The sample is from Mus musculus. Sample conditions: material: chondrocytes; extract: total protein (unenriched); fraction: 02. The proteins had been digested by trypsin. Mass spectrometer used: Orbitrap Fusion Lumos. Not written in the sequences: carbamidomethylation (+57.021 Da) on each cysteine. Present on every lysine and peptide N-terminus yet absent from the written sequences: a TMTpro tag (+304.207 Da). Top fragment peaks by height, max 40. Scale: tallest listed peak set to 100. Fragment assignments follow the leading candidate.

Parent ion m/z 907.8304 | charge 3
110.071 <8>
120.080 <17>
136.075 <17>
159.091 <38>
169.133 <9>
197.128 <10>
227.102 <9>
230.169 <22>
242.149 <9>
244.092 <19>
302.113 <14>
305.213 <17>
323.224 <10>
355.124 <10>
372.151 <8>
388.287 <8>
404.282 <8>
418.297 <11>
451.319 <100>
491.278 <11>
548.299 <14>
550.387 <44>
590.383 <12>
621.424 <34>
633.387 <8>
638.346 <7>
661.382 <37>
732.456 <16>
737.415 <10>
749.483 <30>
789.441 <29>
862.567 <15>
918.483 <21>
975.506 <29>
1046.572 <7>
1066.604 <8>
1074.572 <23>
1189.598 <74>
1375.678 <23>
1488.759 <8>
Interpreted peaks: imm W at 159.091; internal-LQ at 242.149; internal-QD at 244.092; internal-DW at 302.113; cleaved tag at 305.213; internal-QDQ at 372.151; y1 at 451.319; b2 at 491.278; b3 at 548.299; y2 at 550.387; y3 at 621.424; a4 at 633.387; b4 at 661.382; y4-17 at 732.456; y4 at 749.483; b5 at 789.441; y5 at 862.567; b6 at 918.483; b7 at 975.506; a8 at 1046.572; b8 at 1074.572; b9 at 1189.598; b10 at 1375.678; b11 at 1488.759
Possible identities:
#1 GEGLQEGVDWLQDQIQAVK (confidence 99%)
Mods: only the fixed ones
Formula: C108[13C]14H195N27[15N]4O38
Calculated mass: 2720.4630 Da
Precursor error: +2.3 ppm
Explained intensity: 78%
Backbone bonds with an ion: 15 of 18
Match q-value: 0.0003
Protein: ADP-ribosylation factor-like protein 6 (Arl6, O88848)
Taxon: Mus musculus
Observed mass: 2720.469 Da
Residues whose order the peaks leave open: G1-E2, Q12-Q14